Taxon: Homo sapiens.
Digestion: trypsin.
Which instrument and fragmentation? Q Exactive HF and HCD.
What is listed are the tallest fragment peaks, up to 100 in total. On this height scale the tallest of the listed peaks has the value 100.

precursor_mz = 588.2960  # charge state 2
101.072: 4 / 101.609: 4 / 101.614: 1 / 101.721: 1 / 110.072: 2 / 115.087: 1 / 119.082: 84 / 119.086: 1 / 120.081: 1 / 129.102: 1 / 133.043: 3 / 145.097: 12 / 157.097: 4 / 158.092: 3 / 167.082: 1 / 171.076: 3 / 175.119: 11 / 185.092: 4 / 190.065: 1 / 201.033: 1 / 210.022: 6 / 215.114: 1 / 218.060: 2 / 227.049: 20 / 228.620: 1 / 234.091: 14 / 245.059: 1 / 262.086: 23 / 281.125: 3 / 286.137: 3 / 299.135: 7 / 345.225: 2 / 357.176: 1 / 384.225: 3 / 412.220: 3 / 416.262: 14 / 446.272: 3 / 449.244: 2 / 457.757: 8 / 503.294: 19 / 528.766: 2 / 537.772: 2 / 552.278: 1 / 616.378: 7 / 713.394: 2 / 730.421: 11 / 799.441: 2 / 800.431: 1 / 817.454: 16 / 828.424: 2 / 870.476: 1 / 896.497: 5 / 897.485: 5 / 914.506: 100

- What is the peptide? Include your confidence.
  TC[Carbamidomethyl]PSNLGTGLR (prob. 99%)

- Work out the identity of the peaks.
  m/z 133.043: imm C(cam)
m/z 157.097: int(PS-CO)
m/z 158.092: y1-NH3
m/z 167.082: int(PS-H2O)
m/z 175.119: y1
m/z 185.092: int(PS)
m/z 234.091: a2
m/z 262.086: b2
m/z 281.125: int(PSN-H2O)
m/z 299.135: int(PSN)
m/z 345.225: y3
m/z 412.220: int(PSNL)
m/z 446.272: y4
m/z 449.244: y9-NH3++
m/z 457.757: y9++
m/z 503.294: y5
m/z 528.766: y10-H2O++
m/z 537.772: y10++
m/z 616.378: y6
m/z 713.394: y7-NH3
m/z 730.421: y7
m/z 799.441: y8-H2O
m/z 800.431: y8-NH3
m/z 817.454: y8
m/z 896.497: y9-H2O
m/z 897.485: y9-NH3
m/z 914.506: y9